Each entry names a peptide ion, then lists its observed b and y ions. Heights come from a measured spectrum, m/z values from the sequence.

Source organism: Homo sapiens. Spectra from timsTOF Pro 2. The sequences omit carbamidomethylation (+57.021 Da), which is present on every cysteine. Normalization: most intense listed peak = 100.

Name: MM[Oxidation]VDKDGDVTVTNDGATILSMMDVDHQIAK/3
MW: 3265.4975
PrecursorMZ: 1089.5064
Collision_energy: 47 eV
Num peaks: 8
621.273 100 b5
736.300 33 b6
810.447 35 y7
883.882 52 b17^2+
908.349 47 b8
1007.417 59 b9
1171.523 38 b22^2+
1274.587 51 y11

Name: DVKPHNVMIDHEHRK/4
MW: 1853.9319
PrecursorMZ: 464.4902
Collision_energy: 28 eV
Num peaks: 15
289.158 87 b5^2+
303.214 16 y2
353.691 97 y5^2+
440.273 97 y3
467.746 74 y7^2+
569.315 48 y4
577.309 52 b5
582.801 69 y9^2+
706.374 68 y5
708.340 98 b12^2+
708.352 78 y11^2+
756.878 100 y12^2+
821.401 72 y6
934.485 84 y7
1065.526 60 y8

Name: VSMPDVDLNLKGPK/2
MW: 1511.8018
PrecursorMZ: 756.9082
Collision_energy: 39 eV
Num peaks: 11
244.166 93 y2
301.187 98 y3
429.282 73 y4
542.366 47 y5
656.409 100 y6
769.493 68 y7
884.520 23 y8
983.588 40 y9
1084.534 42 b10
1098.615 61 y10
1195.668 87 y11